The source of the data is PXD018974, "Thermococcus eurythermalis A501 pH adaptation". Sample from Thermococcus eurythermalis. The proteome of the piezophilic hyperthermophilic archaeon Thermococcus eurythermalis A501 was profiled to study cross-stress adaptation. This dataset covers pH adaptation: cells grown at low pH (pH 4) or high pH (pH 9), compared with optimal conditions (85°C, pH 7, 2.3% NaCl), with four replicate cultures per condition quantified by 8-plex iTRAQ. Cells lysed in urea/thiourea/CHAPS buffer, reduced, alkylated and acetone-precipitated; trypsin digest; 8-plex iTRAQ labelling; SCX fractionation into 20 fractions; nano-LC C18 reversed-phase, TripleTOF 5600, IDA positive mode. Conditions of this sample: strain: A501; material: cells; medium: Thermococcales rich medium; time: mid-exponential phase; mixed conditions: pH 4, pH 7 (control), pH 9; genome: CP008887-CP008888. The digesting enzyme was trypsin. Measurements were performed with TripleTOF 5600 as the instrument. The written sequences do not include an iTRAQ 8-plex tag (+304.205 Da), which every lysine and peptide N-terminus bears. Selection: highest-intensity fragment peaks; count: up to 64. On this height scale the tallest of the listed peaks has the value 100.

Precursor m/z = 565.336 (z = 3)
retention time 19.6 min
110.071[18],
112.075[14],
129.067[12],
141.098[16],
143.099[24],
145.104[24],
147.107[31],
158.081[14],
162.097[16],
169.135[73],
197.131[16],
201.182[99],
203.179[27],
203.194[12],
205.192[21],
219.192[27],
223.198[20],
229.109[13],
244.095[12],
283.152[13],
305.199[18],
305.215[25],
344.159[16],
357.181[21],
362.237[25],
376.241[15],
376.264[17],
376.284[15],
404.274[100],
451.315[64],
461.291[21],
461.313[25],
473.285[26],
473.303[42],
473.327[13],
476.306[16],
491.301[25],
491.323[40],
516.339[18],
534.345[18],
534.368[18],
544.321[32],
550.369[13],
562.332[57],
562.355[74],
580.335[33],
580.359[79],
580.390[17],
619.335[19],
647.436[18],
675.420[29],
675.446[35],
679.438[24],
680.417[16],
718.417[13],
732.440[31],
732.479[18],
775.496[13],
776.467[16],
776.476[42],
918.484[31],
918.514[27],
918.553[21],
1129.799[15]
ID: VSAIGADPVEK
Confidence: 99%
Other candidates: nothing close
Mods: only the fixed ones
Monoisotopic mass: 1692.9872 Da
Matched intensity: 40%
Cleavages seen: 9 of 10
Measured neutral mass: 1692.986 Da
Order not fixed by the main ion series: A6-D7
Matched peaks: 244.095 -> int GAD | 305.215 -> whole tag | 357.181 -> int IGAD | 376.284 -> a_1 | 404.274 -> b_1 | 451.315 -> y_1 | 473.303 -> b_2-H2O | 491.323 -> b_2 | 534.345 -> a_3 | 544.321 -> b_3-H2O | 562.355 -> b_3 | 580.359 -> y_2 | 647.436 -> a_4 | 675.446 -> b_4 | 679.438 -> y_3 | 732.440 -> b_5 | 776.476 -> y_4 | 918.514 -> b_7